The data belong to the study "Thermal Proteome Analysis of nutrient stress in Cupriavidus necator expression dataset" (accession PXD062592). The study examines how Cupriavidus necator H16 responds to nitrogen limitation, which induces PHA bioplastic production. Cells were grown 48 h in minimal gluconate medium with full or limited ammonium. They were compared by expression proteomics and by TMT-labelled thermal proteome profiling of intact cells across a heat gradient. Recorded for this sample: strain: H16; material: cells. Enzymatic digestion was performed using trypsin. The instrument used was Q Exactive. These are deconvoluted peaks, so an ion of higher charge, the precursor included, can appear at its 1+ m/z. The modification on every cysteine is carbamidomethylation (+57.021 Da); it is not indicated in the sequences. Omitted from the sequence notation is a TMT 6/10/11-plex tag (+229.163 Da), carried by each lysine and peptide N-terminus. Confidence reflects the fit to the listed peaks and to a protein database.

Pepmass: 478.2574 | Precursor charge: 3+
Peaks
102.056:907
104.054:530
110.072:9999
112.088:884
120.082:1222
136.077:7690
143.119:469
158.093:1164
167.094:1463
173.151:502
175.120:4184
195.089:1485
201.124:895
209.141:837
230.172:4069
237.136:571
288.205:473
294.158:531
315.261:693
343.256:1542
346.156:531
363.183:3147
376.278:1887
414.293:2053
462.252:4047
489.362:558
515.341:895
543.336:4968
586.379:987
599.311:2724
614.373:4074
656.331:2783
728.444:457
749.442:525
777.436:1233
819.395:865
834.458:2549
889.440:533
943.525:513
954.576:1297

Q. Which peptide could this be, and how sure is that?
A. LAEAYGHVGMR
Probability correct: 99%
Alternative assignments: none close

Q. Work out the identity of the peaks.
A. 102.056 imm(E); 104.054 imm(M); 110.072 imm(H); 112.088 imm(R-17); 136.077 imm(Y); 158.093 y1-17; 167.094 GH-28 internal; 175.120 y1; 195.089 GH internal; 209.141 HV-28 internal; 230.172 intact tag; 237.136 HV internal; 294.158 GHV internal; 315.261 a1; 343.256 b1; 346.156 y3-17; 363.183 y3; 414.293 b2; 462.252 y4; 515.341 a3; 543.336 b3; 586.379 a4; 599.311 y5; 614.373 b4; 656.331 y6; 749.442 a5; 777.436 b5; 819.395 y7; 834.458 b6

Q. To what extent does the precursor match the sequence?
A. +0.6 ppm, based on a calculated m/z of 478.2571.

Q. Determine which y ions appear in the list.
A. y1, y3, y4, y5, y6 and y7.